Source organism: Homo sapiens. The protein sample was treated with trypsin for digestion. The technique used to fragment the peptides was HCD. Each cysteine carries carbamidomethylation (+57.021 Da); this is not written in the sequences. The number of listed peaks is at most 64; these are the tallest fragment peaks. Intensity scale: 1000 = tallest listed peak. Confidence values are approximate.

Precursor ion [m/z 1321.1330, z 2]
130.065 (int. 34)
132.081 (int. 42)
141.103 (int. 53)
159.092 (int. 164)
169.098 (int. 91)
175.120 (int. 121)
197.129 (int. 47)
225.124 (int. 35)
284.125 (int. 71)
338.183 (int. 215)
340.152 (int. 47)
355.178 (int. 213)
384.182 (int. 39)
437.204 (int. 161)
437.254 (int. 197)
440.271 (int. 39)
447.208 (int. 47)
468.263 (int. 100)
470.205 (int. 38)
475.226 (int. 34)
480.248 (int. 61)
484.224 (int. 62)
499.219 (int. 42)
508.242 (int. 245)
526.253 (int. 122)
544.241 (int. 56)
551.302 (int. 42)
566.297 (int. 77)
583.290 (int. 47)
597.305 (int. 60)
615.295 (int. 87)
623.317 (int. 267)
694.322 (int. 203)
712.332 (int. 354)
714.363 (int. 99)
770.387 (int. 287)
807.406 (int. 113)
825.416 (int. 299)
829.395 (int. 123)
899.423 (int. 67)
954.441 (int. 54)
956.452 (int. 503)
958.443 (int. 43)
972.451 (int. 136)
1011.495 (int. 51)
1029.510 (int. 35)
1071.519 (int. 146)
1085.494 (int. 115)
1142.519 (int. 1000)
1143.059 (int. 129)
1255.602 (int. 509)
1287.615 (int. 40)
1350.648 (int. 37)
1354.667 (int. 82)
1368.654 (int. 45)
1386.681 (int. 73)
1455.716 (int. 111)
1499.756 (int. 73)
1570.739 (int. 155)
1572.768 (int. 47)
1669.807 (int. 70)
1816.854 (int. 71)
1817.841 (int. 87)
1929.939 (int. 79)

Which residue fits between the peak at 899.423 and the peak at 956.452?
The difference is 57.029, which corresponds to glycine (G), residue mass 57.021.

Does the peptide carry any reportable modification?
Yes, modified as follows: oxidation on M8.

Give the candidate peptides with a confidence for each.
- ELDPAWLM[Oxidation]VDTVIGEGEFGEVYR | 0.99

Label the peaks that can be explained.
PA-28 internal (141.103); imm. W (159.092); PA internal (169.098); y1 (175.120); b2-18 (225.124); DPA internal (284.125); y2 (338.183); b3-18 (340.152); PAW internal (355.178); b4-18 (437.204); y3 (437.254); WLM[Oxidation] internal (447.208); PAWL internal (468.263); DPAW internal (470.205); LM[Oxidation]VD internal (475.226); b5-18 (508.242); b5 (526.253); y4 (566.297); PAWLM[Oxidation] internal (615.295); y5 (623.317); b6-18 (694.322); b6 (712.332); PAWLM[Oxidation]V internal (714.363); y6 (770.387); b7-18 (807.406); b7 (825.416); y7 (899.423); b8-18 (954.441); y8 (956.452); b8 (972.451); b9 (1071.519); y9 (1085.494); y10 (1142.519); y11 (1255.602); y12 (1354.667); b12-18 (1368.654); b12 (1386.681); y13 (1455.716); b13 (1499.756); y14 (1570.739); y15 (1669.807); y16 (1816.854); y17 (1929.939)

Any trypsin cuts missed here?
Count: 0.

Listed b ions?
b5, b6, b7, b8, b9, b12 and b13.

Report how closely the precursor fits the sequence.
Using the theoretical m/z of 1321.1282, one obtains an error of +3.7 ppm.